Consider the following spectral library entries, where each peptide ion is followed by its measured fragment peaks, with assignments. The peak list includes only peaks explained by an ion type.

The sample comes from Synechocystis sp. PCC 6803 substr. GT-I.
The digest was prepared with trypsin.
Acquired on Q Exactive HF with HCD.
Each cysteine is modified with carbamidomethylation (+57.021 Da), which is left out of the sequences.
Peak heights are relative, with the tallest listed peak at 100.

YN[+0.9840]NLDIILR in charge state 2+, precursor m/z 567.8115
86.0970 52 immonium L/I
136.0758 100 immonium Y
175.1191 16 y1
230.0773 9 N[+0.9840]N internal
262.0714 3 b2-NH3
279.0975 6 b2
288.2033 8 y2
343.1615 3 N[+0.9840]NL internal
375.1307 2 b3-H2O
393.1400 6 b3
401.2873 15 y3
514.3715 19 y4
629.3981 27 y5
742.4821 18 y6
856.5258 11 y7
954.5286 5 y8-NH3
971.5526 30 y8
Conf.: 0.99

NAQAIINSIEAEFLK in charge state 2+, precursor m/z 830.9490
120.0812 5 immonium F
130.0864 4 y1-NH3
147.1127 7 y1
158.0925 18 a2
172.1080 5 AQ-CO internal
185.1285 4 AI internal
186.0874 20 b2
200.1033 20 AQ internal
201.1235 3 SI internal
260.1971 6 y2
271.1403 10 AQA internal
296.1352 7 b3-H2O
297.1197 16 b3-NH3
313.1870 10 QAI internal
314.1459 72 b3
367.1718 3 b4-H2O
368.1566 16 b4-NH3
385.1832 81 b4
407.2654 14 y3
470.2726 6 a5
481.2412 15 b5-NH3
498.2669 23 b5
536.3079 12 y4
594.3191 4 b6-NH3
607.3455 19 y5
611.3517 4 b6
729.4037 12 y13-H2O²⁺
736.3873 17 y6
849.4749 10 y7
936.5037 23 y8
1033.5240 7 y9-NH3
1050.5470 62 y9
1146.6086 6 y10-NH3
1163.6316 100 y10
1259.6920 4 y11-NH3
1276.7170 48 y11
1347.7538 43 y12
1458.7865 4 y13-NH3
1475.8176 6 y13
Conf.: 0.99

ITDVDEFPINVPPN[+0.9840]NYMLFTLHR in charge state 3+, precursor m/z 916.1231
197.1287 2 b2-H2O
211.1445 4 PI internal
215.1029 2 DV internal
215.1394 7 b2
217.0822 3 TD internal
245.0767 4 DE internal
310.1395 8 PPN[+0.9840] internal
312.1555 7 b3-H2O
312.1776 3 y2
316.1501 2 TDV internal
325.1871 28 PIN internal
330.1657 10 b3
392.1445 4 DEF internal
401.2391 4 a4
424.1840 4 PPN[+0.9840]N internal
424.2554 16 PINV internal
429.2346 3 b4
431.1775 4 TDVD internal
459.1720 3 DVDE internal
472.2544 4 FPIN internal
526.3089 4 y4
544.2620 3 b5
655.2953 2 b6-H2O
673.3052 4 b6
673.3779 5 y5
703.8482 15 y11²⁺
743.3702 5 y12-H2O²⁺
743.8649 5 y12-NH3²⁺
752.3746 100 y12²⁺
792.3792 2 a7
801.9105 2 y13²⁺
802.3552 3 b7-H2O
820.3730 10 b7
964.0002 4 y16²⁺
1080.5702 5 y8
1144.5573 4 b10
1194.6106 14 y9
1243.6158 5 b11
1292.6108 2 y10-NH3
1309.6364 24 y10
1406.6888 22 y11
1485.7291 6 y12-H2O
1486.7283 7 y12-NH3
1503.7429 49 y12
1602.8107 3 y13
Conf.: 0.95